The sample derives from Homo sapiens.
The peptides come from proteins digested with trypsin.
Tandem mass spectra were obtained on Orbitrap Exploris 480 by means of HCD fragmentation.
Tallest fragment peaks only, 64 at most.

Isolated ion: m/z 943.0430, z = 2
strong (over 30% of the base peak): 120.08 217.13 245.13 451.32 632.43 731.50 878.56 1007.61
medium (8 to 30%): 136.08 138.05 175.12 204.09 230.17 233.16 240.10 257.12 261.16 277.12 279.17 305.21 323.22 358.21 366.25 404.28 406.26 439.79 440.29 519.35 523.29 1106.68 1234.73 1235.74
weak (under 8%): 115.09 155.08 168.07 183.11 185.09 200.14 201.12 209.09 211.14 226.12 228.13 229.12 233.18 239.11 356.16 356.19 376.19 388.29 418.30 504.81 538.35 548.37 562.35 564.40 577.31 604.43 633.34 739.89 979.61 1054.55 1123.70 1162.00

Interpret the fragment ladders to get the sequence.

Precursor m/z 943.0430 at 2+ works out to 1884.071 Da neutral mass.

Reading the b ions from the N-terminus, with a proton (1.007) as the start:
b1 406.26: +405.25 = T with the terminal +304.21
b2 519.35: +113.09 = L/I
b3 632.43: +113.08 = L/I
b4 731.50: +99.07 = V
b5 878.56: +147.06 = F
b6 1007.61: +129.05 = E
b7 1106.68: +99.07 = V
b8 1234.73: +128.05 = Q
Last b -> MH+ - H2O (whole peptide): 632.34 = a gap, left open

Result: [TMTpro]-TLLVFEVQ<632.34>, incomplete where a mass is shown. Any L could be I.

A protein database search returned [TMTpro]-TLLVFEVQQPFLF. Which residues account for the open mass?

632.34: QPFLF, 632.332 by calculation
The peptide's calculated mass is 1884.072 Da.

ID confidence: secure, 99%
Matched peaks: 120.08 = imm. F; 200.14 = internal-VQ-CO; 201.12 = internal-EV-CO; 217.13 = internal-PF-CO; 226.12 = internal-QP; 228.13 = internal-VQ; 229.12 = internal-EV; 245.13 = internal-PF; 257.12 = internal-QQ; 261.16 = y2-H2O; 277.12 = internal-FE; 279.17 = y2; 305.21 = intact tag; 356.19 = internal-VQQ; 358.21 = internal-PFL; 376.19 = internal-VFE; 406.26 = b1; 519.35 = b2; 523.29 = y4; 604.43 = a3; 632.43 = b3; 731.50 = b4; 878.56 = b5; 979.61 = a6; 1007.61 = b6; 1106.68 = b7; 1234.73 = b8; 1235.74 = b8 isotope